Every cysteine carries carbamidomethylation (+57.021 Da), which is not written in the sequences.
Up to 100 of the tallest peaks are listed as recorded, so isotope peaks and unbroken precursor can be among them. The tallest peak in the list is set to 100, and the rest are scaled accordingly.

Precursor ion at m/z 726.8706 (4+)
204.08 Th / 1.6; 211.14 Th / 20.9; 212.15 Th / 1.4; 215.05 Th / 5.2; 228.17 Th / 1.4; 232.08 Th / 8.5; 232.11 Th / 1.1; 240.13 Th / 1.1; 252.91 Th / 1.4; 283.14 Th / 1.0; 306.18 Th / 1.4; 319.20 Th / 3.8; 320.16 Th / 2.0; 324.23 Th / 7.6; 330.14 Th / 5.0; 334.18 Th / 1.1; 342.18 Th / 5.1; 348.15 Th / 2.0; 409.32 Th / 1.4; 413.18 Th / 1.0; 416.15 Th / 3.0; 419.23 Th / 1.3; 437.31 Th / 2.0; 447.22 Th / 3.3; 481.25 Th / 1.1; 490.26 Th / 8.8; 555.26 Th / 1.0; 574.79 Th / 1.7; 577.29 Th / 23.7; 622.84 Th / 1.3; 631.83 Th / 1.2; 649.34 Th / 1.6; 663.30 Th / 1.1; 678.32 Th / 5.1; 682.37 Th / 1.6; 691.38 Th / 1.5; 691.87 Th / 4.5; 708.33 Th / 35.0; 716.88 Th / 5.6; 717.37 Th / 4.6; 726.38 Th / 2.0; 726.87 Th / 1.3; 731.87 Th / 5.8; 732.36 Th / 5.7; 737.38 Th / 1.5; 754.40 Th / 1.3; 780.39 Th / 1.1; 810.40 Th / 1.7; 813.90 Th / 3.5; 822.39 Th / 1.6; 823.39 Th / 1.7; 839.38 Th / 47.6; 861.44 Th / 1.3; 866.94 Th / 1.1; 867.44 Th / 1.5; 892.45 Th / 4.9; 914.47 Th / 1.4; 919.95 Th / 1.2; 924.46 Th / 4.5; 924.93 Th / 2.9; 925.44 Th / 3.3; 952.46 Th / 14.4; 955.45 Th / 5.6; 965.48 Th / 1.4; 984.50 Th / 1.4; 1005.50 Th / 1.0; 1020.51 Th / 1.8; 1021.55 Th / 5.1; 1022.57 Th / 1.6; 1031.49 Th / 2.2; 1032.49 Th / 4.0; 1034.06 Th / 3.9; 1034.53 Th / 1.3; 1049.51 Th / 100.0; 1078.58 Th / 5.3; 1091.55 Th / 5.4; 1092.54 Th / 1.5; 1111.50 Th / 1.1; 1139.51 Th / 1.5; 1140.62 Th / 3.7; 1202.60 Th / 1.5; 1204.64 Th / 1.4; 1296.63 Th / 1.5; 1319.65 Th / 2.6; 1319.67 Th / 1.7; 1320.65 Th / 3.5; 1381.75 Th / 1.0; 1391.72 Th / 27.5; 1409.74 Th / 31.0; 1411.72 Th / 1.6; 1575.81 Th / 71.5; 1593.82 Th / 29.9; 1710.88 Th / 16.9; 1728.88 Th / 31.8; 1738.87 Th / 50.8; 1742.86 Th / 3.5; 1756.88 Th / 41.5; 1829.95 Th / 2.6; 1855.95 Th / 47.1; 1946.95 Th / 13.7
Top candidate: IPLIYHFHGPSFPSYVPLMMSGNTAK - near certain, 99%
Mods: none; Monoisotopic mass: 2903.4503 Da; Precursor mass error: +1.0 ppm; Residues the ladder does not order: I1-P2, Y5-G9, P10-F12, P13-S14, G22-N23, T24-K26
Assigned peaks: 1049.51 -> y10, 1575.81 -> b14-H2O, 1738.87 -> b15-H2O, 839.38 -> y8, 1855.95 -> b16, 1756.88 -> b15, 708.33 -> y7, 1728.88 -> a15, 1409.74 -> b12, 1593.82 -> b14, 1391.72 -> b12-H2O, 577.29 -> y6, 211.14 -> b2, 952.46 -> y9, 490.26 -> y5, 324.23 -> b3, 1078.58 -> b9, 342.18 -> PLM internal, 330.14 -> PSY-H2O internal, 1032.49 -> y10-NH3, 319.20 -> y3, 447.22 -> PSYV internal, 348.15 -> PSY internal, 437.31 -> b4, 574.79 -> y11 2+, 823.39 -> y22 3+, 212.15 -> b2 M+1, 409.32 -> a4, 726.87 -> prec 4+, 622.84 -> b11-H2O 2+

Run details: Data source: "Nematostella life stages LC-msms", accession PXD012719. The origin of the sample is Nematostella vectensis. The digesting enzyme was trypsin. Acquisition was done on Q Exactive. Processing: isotope clusters collapsed and converted to charge 1; other peaks left as measured.